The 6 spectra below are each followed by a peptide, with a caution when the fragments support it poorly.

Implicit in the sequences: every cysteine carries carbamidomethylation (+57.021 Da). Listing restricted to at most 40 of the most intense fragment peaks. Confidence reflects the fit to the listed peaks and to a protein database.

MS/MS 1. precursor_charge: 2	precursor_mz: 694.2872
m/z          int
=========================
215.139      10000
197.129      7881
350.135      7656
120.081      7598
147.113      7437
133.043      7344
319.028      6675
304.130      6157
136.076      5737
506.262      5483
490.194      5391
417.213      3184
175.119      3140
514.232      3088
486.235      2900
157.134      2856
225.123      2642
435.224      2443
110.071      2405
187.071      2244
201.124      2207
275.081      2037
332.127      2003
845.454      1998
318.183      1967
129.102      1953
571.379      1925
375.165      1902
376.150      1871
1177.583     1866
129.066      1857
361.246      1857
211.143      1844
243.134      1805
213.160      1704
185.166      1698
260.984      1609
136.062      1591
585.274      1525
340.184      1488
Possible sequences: no peptide assigned

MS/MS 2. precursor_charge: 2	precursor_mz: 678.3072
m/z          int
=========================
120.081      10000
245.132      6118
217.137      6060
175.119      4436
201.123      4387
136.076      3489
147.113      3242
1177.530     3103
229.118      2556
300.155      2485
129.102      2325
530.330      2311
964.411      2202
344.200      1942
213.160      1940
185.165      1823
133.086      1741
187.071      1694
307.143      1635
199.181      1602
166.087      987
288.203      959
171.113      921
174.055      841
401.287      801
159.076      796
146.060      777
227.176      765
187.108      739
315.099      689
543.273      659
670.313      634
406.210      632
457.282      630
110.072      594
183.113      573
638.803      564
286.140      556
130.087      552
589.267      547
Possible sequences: no peptide assigned

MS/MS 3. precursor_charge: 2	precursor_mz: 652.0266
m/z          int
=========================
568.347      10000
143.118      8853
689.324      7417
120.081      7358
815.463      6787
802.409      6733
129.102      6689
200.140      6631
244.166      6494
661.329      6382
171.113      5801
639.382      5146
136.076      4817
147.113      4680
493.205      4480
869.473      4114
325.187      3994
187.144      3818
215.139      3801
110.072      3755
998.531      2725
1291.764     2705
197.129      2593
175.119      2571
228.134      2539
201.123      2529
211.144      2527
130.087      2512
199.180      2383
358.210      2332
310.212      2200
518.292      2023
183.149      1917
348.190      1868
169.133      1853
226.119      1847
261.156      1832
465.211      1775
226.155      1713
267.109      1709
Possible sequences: no confident match

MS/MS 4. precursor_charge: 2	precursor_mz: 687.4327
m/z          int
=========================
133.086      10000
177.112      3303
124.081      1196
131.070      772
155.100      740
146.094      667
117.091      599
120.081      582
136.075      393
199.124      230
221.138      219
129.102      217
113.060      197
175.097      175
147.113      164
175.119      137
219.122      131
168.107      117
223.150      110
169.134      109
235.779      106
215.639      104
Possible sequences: unknown

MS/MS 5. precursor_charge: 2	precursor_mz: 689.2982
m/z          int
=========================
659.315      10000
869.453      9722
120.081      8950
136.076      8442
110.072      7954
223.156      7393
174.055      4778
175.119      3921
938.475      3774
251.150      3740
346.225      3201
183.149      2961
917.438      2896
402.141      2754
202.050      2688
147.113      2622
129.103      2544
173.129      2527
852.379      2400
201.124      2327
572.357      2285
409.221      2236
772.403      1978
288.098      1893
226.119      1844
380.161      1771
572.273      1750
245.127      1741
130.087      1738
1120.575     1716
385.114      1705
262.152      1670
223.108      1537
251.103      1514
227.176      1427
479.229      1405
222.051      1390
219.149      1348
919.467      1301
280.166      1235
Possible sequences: unknown

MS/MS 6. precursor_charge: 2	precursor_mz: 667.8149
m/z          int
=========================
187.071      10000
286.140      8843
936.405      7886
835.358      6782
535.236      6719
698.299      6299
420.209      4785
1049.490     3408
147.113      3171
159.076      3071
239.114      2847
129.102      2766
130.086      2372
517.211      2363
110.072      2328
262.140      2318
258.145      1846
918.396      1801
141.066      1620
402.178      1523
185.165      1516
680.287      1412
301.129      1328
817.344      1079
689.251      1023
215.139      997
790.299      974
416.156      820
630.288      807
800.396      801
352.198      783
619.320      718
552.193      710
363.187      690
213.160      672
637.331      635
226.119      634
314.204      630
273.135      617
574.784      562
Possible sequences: unassigned

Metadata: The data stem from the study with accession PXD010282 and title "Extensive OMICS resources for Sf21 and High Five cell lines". The study's record names Spodoptera frugiperda and Trichoplusia ni. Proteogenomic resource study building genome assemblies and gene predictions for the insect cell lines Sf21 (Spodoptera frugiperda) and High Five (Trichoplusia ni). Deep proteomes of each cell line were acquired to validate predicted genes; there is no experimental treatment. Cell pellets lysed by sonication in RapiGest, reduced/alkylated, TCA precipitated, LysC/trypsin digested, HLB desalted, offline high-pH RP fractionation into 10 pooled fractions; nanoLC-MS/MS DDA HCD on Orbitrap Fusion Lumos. The peptides come from proteins digested with trypsin. The software merged each recognised isotope cluster into one peak at charge 1.